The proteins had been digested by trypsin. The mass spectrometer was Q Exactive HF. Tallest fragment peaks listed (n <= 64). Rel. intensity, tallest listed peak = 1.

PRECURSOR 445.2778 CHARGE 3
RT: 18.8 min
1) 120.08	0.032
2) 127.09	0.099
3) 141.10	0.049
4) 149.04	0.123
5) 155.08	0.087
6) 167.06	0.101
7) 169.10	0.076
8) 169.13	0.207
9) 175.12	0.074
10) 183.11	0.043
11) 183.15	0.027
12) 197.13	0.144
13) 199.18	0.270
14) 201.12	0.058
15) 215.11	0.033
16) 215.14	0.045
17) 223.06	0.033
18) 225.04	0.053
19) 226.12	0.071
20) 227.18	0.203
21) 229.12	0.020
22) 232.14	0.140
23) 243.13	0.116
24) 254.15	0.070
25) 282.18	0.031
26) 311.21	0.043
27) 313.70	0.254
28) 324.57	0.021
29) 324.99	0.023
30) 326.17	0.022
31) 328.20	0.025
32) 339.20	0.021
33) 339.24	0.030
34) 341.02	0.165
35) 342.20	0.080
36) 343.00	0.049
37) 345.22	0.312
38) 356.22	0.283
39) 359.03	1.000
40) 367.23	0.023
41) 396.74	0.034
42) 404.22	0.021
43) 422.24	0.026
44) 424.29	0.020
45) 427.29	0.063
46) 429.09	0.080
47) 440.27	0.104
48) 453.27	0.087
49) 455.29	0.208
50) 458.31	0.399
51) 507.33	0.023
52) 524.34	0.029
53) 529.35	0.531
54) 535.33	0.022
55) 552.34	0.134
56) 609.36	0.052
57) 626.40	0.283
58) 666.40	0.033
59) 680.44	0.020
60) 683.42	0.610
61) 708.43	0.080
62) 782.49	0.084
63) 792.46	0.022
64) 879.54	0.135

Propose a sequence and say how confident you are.
  ILEVPVGPALLGR (0.99)

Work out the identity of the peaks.
683.42 is y7, 529.35 is y5, 458.31 is y4, 345.22 is y3, 626.40 is y6, 356.22 is b3, 199.18 is a2, 313.70 is y6^2, 455.29 is b4, 169.13 is int. VP-28, 227.18 is b2, 197.13 is int. VP, 232.14 is y2, 879.54 is y9, 552.34 is b5, 243.13 is int. LE, 440.27 is y9^2, 127.09 is int. GP-28, 155.08 is int. GP, 782.49 is y8, 342.20 is int. LEV, 708.43 is b7, 169.10 is int. PA, 175.12 is y1, 226.12 is int. GPA, 254.15 is int. PVG, 427.29 is a4, 201.12 is int. EV-28, 141.10 is int. PA-28, 215.14 is int. LE-28, 215.11 is y2-17, 282.18 is int. PAL, 524.34 is a5, 422.24 is int. PVGPA, 328.20 is y3-17, 535.33 is int. PVGPAL, 326.17 is int. EVP, 229.12 is int. EV